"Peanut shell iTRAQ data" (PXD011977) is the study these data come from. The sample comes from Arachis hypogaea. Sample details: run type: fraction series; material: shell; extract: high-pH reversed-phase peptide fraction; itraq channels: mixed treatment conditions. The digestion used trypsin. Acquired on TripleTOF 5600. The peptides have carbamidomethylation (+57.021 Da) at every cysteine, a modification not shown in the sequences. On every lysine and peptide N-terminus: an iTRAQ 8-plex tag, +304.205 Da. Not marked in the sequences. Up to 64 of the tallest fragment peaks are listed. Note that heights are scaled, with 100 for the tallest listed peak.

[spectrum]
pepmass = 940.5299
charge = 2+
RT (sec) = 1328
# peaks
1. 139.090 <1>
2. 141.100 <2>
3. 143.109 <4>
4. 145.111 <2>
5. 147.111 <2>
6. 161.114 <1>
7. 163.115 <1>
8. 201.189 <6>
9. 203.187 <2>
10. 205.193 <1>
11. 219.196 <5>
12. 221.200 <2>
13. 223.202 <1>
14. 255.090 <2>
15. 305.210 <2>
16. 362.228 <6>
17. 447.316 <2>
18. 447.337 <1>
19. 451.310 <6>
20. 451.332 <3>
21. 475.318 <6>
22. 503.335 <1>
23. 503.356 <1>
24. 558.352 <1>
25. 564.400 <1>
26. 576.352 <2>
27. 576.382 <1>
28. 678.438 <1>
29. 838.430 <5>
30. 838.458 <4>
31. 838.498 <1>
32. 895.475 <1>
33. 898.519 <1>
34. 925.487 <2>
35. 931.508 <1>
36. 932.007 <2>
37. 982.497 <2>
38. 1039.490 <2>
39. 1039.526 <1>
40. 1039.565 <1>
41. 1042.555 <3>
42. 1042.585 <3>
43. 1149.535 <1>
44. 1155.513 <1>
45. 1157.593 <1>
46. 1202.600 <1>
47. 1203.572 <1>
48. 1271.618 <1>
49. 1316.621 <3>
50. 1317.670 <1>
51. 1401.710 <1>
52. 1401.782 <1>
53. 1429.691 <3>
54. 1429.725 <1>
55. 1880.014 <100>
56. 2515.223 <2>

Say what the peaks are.
451.310	y_1+
564.400	y_2+
678.438	y_3+
898.519	y_5+
1042.585	y_7+
1157.593	y_8+
362.228	b_1+
475.318	b_2+
576.352	b_3+
838.458	b_5+
925.487	b_6+
982.497	b_7+
1039.526	b_8+
1202.600	b_9+
1316.621	b_10+
1429.725	b_11+
558.352	b_3-H2O+
447.316	a_2+
1401.710	a_11+
931.508	prec-H2O++
932.007	prec-NH3++
1880.014	prec+
305.210	tag ion

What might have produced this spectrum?
GLTFDSGGYNIK (prob. 99%)